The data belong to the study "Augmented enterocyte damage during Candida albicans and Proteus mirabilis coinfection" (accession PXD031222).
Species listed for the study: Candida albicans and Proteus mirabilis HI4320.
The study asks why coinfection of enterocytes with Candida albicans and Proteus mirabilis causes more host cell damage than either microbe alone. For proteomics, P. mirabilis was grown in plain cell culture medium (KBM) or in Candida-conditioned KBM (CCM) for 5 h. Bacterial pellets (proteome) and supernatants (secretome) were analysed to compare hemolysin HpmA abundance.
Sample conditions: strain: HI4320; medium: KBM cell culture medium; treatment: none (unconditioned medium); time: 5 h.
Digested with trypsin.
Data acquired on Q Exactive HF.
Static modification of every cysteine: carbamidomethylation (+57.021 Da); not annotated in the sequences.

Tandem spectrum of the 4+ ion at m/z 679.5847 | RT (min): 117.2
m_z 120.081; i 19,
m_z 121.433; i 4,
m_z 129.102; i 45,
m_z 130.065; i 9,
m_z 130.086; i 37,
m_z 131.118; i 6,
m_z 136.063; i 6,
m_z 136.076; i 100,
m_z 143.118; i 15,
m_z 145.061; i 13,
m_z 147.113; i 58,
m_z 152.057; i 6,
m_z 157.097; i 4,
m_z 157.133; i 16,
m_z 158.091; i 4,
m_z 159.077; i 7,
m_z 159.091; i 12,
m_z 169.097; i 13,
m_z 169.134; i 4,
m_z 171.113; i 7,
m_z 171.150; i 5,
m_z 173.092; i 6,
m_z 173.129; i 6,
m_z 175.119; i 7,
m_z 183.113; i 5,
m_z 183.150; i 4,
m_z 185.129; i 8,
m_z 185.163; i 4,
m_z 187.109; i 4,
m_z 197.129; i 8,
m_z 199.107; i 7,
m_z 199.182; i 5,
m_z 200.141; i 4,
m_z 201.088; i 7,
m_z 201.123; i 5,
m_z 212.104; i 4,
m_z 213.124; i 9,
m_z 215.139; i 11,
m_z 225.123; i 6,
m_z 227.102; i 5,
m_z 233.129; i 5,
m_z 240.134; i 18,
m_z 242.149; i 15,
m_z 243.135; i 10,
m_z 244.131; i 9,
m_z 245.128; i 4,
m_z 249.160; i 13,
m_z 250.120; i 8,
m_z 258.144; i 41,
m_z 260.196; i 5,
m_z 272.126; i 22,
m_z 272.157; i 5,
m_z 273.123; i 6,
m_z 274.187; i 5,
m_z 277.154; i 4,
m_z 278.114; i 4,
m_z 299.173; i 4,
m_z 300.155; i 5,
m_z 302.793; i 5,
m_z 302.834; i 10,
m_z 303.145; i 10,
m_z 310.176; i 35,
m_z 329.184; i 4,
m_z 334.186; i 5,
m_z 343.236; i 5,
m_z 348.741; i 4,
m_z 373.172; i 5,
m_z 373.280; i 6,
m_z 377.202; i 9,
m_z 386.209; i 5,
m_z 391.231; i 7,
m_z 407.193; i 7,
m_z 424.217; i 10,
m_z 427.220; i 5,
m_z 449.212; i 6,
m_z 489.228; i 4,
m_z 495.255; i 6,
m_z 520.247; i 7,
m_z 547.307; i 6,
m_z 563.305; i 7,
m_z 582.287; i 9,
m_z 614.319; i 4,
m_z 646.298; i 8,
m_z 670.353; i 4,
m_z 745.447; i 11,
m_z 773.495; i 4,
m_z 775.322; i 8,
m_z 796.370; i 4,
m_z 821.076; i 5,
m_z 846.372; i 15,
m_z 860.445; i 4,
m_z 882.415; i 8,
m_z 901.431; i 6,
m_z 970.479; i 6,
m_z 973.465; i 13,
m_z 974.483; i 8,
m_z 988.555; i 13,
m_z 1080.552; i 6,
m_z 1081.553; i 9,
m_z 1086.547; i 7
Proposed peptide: SGLAEYRPNDSWRPYVEISANYK (confidence 90%)
Elemental formula: C122H179N33O38 | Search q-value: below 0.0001 | Protein's organism: Proteus mirabilis | Measured neutral mass: 2714.310 Da | Order not shown by the fragments: S1-G2, E5-W12, R13-P14, Y15-I18
Peak assignments: 129.102 -> y1-H2O, 130.086 -> y1-NH3, 136.076 -> Y immonium, 145.061 -> b2, 147.113 -> y1, 159.091 -> W immonium, 240.134 -> b3-H2O, 242.149 -> int(GLA), 258.144 -> b3, 310.176 -> y2, 329.184 -> b4, 407.193 -> y3-NH3, 424.217 -> y3, 449.212 -> int(EYR), 495.255 -> y4, 520.247 -> int(AEYR), 582.287 -> y5, 670.353 -> y11²⁺, 970.479 -> b9-H2O, 1086.547 -> y9